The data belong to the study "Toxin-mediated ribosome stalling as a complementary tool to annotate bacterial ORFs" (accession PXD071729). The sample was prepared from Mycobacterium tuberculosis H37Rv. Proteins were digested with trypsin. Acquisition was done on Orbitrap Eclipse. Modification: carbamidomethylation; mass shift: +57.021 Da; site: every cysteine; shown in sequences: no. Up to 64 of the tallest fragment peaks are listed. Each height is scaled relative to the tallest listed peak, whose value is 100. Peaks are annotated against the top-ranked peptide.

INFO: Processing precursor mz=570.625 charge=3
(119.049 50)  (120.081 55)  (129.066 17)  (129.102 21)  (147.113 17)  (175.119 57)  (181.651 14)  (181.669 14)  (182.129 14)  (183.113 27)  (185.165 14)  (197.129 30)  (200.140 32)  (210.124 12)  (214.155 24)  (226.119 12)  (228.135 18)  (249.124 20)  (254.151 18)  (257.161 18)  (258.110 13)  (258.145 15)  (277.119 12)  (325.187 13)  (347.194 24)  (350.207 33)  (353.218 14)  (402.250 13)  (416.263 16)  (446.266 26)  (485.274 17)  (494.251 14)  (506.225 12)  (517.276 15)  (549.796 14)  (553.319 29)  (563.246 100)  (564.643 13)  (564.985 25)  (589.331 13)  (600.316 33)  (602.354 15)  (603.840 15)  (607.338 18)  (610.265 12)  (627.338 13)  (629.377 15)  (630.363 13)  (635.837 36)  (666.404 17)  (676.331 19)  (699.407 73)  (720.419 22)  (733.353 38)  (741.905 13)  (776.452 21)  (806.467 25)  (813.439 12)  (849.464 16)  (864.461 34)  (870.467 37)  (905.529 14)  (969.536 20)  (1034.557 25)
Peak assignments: {"y1": 175.119, "y4": 506.225, "y5": 563.246, "y6": 676.331, "y7": 733.353, "b4": 494.251, "b5": 607.338, "b6": 720.419, "b7": 849.464, "b9": 1034.557, "b5-H2O": 589.331, "IGS internal": 258.145}
Shortlist:
1. LGHWLIEQGIGSEDR [99%]
Chemical formula: C75H116N22O24
Calculated monoisotopic mass: 1708.8533 Da
Intensity explained: 24%
Protein's organism: Mycobacterium tuberculosis
Precursor neutral mass: 1708.853 Da
Probable co-eluting peptide: QVLVATEVGM(ox)LHQLR (3+), giving b2 228.135, y3 416.263, y5 666.404, y6 813.439, y7 870.467, y8 969.536